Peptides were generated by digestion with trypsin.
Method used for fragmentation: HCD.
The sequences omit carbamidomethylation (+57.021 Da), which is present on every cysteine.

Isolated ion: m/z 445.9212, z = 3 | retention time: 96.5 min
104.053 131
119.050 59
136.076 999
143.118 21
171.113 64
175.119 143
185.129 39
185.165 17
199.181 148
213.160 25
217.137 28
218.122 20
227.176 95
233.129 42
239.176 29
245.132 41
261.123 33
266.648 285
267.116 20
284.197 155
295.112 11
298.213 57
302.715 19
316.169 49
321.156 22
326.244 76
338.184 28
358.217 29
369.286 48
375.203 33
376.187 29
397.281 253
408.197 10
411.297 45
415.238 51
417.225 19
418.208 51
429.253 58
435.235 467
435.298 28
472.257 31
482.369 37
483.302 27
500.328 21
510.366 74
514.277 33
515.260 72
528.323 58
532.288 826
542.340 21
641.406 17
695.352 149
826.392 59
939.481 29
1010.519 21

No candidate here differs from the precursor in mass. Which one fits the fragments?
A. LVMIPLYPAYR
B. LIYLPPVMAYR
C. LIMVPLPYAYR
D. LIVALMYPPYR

Chosen: D (LIVALMYPPYR).

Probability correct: 0.99
Fragment matches: [(175.119, "y(1)"), (338.184, "y(2)"), (435.235, "y(3)"), (218.122, "y(3)++"), (532.288, "y(4)"), (266.648, "y(4)++"), (695.352, "y(5)"), (826.392, "y(6)"), (939.481, "y(7)"), (1010.519, "y(8)"), (227.176, "b(2)"), (326.244, "b(3)"), (397.281, "b(4)"), (510.366, "b(5)"), (641.406, "b(6)"), (321.156, "y(2)-NH3"), (417.225, "y(3)-H2O"), (418.208, "y(3)-NH3"), (514.277, "y(4)-H2O"), (515.260, "y(4)-NH3"), (199.181, "a(2)"), (369.286, "a(4)"), (482.369, "a(5)"), (143.118, "internal-VA-CO"), (171.113, "internal-VA"), (185.129, "internal-AL"), (185.165, "internal-IV-CO"), (213.160, "internal-IV"), (217.137, "internal-LM-CO"), (233.129, "internal-YP-CO"), (245.132, "internal-LM"), (261.123, "internal-YP"), (267.116, "internal-MY-CO"), (284.197, "internal-IVA"), (295.112, "internal-MY"), (316.169, "internal-ALM"), (408.197, "internal-LMY"), (415.238, "internal-VALM"), (104.053, "imm. M"), (136.076, "imm. Y")]